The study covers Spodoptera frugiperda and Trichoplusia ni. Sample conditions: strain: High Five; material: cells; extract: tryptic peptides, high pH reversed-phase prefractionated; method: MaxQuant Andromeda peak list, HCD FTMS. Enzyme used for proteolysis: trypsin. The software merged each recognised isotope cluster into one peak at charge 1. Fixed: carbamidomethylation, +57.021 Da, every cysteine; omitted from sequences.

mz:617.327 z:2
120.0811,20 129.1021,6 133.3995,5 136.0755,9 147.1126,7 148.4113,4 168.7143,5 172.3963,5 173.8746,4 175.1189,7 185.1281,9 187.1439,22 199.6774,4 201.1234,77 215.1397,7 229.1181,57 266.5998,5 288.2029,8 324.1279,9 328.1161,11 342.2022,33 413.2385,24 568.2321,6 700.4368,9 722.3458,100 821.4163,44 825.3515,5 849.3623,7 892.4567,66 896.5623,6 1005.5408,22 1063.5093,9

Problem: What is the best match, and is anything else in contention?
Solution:
* DIIAVGFNQEK | secure

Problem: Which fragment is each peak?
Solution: immonium F (120.0811); y1-18 (129.1021); y1 (147.1126); internal IA (185.1281); a2 (201.1234); b2 (229.1181); b3 (342.2022); b4 (413.2385); y6 (722.3458); y7 (821.4163); y8 (892.4567); y9 (1005.5408)

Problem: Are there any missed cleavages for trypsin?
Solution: There are none.

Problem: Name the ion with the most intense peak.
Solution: That's y6 at m/z 722.3458, in other words the last 6 residues (GFNQEK), charge 1+.